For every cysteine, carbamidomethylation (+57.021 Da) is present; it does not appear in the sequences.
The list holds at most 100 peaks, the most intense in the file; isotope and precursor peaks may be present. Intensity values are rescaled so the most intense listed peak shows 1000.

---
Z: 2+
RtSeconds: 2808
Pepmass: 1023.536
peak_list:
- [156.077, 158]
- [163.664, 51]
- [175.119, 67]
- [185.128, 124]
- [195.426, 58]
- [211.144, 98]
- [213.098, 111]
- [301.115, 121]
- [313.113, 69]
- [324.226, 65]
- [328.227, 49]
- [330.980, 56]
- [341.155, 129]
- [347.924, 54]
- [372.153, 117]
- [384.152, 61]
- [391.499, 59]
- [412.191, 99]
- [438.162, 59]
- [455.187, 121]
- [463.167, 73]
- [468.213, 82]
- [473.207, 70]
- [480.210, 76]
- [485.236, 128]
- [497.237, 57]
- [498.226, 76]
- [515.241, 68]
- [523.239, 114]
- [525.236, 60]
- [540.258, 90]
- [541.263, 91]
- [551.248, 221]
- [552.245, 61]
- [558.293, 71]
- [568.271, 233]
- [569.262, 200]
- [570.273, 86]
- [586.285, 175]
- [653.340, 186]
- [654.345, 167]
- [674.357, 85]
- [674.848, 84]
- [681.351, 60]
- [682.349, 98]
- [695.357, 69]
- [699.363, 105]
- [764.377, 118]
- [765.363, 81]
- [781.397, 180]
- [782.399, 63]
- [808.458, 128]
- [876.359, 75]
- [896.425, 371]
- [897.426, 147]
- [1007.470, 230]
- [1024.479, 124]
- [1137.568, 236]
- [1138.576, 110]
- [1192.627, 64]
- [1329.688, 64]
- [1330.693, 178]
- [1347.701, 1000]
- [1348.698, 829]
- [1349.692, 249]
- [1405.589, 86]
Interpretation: VAANETLPLLQNQIQAEGH 90%
Modified residues: none | Molecular formula: C88H144N26O30 | Theoretical neutral mass: 2045.0542 Da | Matched intensity: 54% | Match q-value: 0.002 | Observed mass: 2045.057 Da | Stretches of unproven order: V1-E5, P8-L9, L10-Q11, N12-E17
Fragment matches:
* 156.08 = y1
* 213.10 = y2
* 896.43 = y8
* 1137.57 = y10
* 1347.70 = y12
* 674.36 = y12^2+
* 485.24 = b5
* 586.29 = b6
* 699.36 = b7
* 764.38 = y7-H2O
* 1329.69 = y12-H2O
* 468.21 = b5-NH3
* 568.27 = b6-H2O
* 569.26 = b6-NH3
* 681.35 = b7-H2O
* 682.35 = b7-NH3
* 558.29 = a6
* 211.14 = int(LP)
* 324.23 = int(LPL)
* 897.43 = y8 isotope
* 1138.58 = y10 isotope
* 1348.70 = y12 isotope
* 1349.69 = y12 2nd isotope

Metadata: Organisms in this study: Legionella pneumophila subsp. pneumophila and Legionella pneumophila subsp. pneumophila str. Philadelphia 1. Recorded for this sample: strain: Philadelphia 1 (ATCC 33152); extract: StrepXT affinity purification, SDS-PAGE gel band. Enzymatic digestion was performed using trypsin. MS/MS acquired on Orbitrap Exploris 240.